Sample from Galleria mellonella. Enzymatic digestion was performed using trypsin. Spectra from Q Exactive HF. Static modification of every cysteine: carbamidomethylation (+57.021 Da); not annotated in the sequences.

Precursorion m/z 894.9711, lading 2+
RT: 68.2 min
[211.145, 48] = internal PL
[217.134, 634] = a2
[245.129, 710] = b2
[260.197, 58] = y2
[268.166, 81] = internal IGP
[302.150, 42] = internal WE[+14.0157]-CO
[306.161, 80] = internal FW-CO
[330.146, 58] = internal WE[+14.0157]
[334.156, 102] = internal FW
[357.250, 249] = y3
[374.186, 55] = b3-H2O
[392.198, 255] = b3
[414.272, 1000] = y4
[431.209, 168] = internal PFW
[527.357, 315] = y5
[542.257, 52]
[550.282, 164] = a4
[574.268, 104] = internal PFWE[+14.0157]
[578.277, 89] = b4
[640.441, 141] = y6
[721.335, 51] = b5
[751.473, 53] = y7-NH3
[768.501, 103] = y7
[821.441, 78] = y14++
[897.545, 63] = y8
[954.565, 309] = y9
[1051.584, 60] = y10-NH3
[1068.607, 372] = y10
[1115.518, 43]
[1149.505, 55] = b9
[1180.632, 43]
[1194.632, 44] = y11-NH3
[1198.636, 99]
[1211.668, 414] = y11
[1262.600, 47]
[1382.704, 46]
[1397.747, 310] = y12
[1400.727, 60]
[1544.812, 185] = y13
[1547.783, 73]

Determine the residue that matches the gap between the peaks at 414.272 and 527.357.
The two peaks differ by 113.085; this matches leucine or isoleucine (L/I), residue mass 113.084.

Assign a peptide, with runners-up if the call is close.
FPFWE[+14.0157]NGEQLIGPLK (confidence 90%)